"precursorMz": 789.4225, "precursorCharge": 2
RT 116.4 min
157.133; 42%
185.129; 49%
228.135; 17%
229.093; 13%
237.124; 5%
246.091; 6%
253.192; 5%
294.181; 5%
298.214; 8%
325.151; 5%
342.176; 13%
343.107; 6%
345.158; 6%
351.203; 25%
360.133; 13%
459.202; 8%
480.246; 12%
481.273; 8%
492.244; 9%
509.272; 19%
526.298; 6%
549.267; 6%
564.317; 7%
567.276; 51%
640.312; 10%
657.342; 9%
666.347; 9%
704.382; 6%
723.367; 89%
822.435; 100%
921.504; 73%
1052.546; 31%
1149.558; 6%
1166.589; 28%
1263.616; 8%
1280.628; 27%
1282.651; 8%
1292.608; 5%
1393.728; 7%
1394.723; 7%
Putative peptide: ALLNNMVVGVSEGFK
Posterior probability: 99%
PTMs: none
Formula: C70H116N18O21S
Error: +1.4 ppm
Share of listed intensity explained: 89%
Bonds covered: 12 of 14
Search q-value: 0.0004
Residues the ladder does not order: A1-L2, F14-K15
Fragment ions:
157.133; 42% "a2"
185.129; 49% "b2"
228.135; 17% "internal-LN"
229.093; 13% "internal-NN"
237.124; 5% "?"
246.091; 6% "internal-NM"
253.192; 5% "?"
294.181; 5% "y2"
298.214; 8% "b3"
325.151; 5% "?"
342.176; 13% "internal-LNN"
343.107; 6% "?"
345.158; 6% "internal-NMV"
351.203; 25% "y3"
360.133; 13% "internal-NNM"
459.202; 8% "internal-NNMV"
480.246; 12% "y4"
481.273; 8% "?"
492.244; 9% "?"
509.272; 19% "b5-NH3"
526.298; 6% "b5"
549.267; 6% "y5-H2O"
564.317; 7% "?"
567.276; 51% "y5"
640.312; 10% "b6-NH3"
657.342; 9% "b6"
666.347; 9% "y6"
704.382; 6% "?"
723.367; 89% "y7"
822.435; 100% "y8"
921.504; 73% "y9"
1052.546; 31% "y10"
1149.558; 6% "y11-NH3"
1166.589; 28% "y11"
1263.616; 8% "?"
1280.628; 27% "y12"
1282.651; 8% "?"
1292.608; 5% "?"
1393.728; 7% "?"
1394.723; 7% "?"

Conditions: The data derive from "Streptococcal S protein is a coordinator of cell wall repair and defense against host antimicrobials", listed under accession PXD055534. The sample analysed here came from Streptococcus pneumoniae D39. Conditions of this sample: strain: D39; material: cell lysate; medium: C+Y medium; time: exponential phase (OD600 0.2); extract: GFP-Trap pull-down. Peptides were generated by digestion with trypsin. The spectra were recorded on Orbitrap Exploris 480.